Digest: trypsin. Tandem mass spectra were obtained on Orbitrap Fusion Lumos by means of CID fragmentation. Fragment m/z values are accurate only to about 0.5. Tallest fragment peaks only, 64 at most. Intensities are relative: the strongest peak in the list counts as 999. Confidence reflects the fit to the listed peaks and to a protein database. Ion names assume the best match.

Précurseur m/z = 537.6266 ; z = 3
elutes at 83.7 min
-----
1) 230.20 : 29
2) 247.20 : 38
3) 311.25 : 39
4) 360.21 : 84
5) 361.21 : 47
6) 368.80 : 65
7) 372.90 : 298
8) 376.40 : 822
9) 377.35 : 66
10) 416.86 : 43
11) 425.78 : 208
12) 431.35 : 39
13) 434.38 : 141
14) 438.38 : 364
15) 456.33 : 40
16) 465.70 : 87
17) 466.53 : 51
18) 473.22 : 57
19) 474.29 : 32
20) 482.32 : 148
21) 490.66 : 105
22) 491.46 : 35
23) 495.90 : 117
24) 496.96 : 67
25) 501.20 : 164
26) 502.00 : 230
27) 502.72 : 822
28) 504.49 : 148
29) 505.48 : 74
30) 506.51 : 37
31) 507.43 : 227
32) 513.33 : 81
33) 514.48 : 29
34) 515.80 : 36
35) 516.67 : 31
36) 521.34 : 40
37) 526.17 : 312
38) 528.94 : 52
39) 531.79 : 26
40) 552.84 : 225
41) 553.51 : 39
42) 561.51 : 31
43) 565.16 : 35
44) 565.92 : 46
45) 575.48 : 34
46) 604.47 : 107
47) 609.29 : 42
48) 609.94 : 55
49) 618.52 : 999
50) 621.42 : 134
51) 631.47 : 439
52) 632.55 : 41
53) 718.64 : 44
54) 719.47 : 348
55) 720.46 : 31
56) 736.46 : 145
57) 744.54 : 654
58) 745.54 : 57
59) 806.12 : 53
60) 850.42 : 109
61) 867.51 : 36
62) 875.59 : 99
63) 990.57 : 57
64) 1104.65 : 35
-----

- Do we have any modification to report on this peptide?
  Yes, record a TMT 6/10/11-plex tag on the N-terminus and a TMT 6/10/11-plex tag on K10.

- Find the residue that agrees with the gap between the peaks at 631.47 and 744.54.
  The difference is 113.07, which corresponds to leucine or isoleucine (L/I), residue mass 113.08.

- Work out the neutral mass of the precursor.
  Applying (m/z − 1.00728) × 3 yields 1609.858 Da.

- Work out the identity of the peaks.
  b9++ 618.52 | y1 376.40 | b5 744.54 | b4 631.47 | b6++ 438.38 | y4-NH3 719.47 | b5++ 372.90 | y2 507.43 | b8++ 552.84 | y4 736.46 | y5++ 434.38 | y3 621.42 | b7++ 495.90 | y3-NH3 604.47 | y6++ 490.66 | b6 875.59 | y1 13C 377.35 | y4++ 368.80 | b5 13C 745.54 | b7 990.57 | b4 13C 632.55 | y3++ 311.25 | y5 867.51 | b8 1104.65 | y4-NH3 13C 720.46

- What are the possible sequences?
  [TMT6plex]-QSSVLMDNMK[TMT6plex]
Match confidence: very strong
Runners-up: n/a